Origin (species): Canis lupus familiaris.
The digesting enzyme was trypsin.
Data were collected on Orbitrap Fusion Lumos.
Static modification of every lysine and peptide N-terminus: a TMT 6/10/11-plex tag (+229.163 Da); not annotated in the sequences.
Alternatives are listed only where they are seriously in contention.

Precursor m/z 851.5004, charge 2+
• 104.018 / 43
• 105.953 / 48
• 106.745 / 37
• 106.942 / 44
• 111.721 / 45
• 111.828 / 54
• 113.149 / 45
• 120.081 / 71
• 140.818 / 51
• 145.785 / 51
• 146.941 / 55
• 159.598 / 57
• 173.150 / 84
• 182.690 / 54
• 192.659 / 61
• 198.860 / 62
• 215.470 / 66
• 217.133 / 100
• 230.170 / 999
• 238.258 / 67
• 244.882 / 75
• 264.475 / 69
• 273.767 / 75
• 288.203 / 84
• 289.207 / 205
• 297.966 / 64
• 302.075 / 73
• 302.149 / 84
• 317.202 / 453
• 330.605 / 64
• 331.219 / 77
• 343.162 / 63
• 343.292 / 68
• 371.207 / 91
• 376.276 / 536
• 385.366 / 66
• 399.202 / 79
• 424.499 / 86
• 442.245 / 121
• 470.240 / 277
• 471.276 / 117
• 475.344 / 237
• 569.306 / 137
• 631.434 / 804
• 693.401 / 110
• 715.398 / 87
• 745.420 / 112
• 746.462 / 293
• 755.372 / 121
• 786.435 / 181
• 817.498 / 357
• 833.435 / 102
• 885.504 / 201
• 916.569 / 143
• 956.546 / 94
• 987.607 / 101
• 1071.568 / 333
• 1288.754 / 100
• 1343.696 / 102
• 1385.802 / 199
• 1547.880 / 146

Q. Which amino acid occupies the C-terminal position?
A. That is lysine (K).

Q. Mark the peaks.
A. 120.081 = imm. F | 230.170 = tag ion | 289.207 = a1 | 302.149 = int. GPF | 317.202 = b1 | 343.162 = int. VAN[+0.9840]G | 376.276 = y1 | 399.202 = int. PGPF | 470.240 = int. PGPFA | 471.276 = b3 | 475.344 = y2 | 569.306 = int. PGPFAV | 631.434 = y4 | 693.401 = y12²⁺ | 715.398 = b5 | 746.462 = y5 | 786.435 = b6 | 817.498 = y6 | 885.504 = b7 | 916.569 = y7 | 956.546 = b8 | 987.607 = y8 | 1071.568 = b9 | 1288.754 = y11 | 1385.802 = y12

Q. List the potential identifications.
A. SPGPFAVAN[+0.9840]GVVK
Conf.: 99%
Other possibilities: -

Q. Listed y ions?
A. y1, y2, y4, y5, y6, y7, y8, y11 and y12.

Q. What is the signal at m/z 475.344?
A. Identity of m/z 475.344: y2 - the last 2 residues (VK), charge 1+.